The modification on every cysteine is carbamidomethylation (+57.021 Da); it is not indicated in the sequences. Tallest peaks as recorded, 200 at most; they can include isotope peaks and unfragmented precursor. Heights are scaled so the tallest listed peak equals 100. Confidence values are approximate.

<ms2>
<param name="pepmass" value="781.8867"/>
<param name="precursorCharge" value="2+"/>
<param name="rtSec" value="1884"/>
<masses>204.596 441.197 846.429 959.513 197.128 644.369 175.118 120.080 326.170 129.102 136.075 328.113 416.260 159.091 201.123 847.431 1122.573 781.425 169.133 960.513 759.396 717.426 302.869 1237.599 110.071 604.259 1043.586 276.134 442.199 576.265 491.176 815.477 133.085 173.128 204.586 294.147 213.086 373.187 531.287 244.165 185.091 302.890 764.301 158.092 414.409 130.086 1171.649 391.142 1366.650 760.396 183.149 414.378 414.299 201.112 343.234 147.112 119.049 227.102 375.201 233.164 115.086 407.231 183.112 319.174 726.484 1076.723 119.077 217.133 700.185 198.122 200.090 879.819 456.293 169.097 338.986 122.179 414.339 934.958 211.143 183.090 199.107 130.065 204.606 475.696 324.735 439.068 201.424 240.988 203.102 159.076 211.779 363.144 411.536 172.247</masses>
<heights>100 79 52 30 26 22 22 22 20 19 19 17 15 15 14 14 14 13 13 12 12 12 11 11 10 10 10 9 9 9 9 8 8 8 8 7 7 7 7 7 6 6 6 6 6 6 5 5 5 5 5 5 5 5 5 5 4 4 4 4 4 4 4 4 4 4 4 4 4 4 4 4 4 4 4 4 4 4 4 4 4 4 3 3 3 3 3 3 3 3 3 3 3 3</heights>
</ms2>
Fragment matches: y1 +R (175.12), y3 +QL (416.26), y4 +D (531.29), y5 +L (644.37), y6 +D (759.40), y7 +S (846.43), y8 +I (959.51), y9 +Y (1122.57), y10 +D (1237.60), y11 +E (1366.65), b2 +[+26.0157]-IG (197.13), b3 +E (326.17), b4 +D (441.20), b5 +Y (604.26), y1-NH3 (158.09), a2 (169.13), a5 (576.27), internal IS-CO (173.13), internal IS-H2O (183.11), internal IS (201.12), Imm-Y (136.08), b4 13C (442.20), y6 13C (760.40), y7 13C (847.43), y8 13C (960.51)
Proposed sequence: [+26.0157]-IGEDYISDLDQLR (90%)
Theoretical neutral mass: 1561.7624 Da
Mass error: -2.3 ppm
Matched intensity: 46%
Bonds covered: 10 of 12
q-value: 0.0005
Organism: Mus musculus
Measured neutral mass: 1561.759 Da

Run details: The origin of the sample is Mus musculus. Conditions of this sample: treatment: anti-DBT antibody pull-down. enzyme=trypsin. Acquired on Q Exactive with HCD.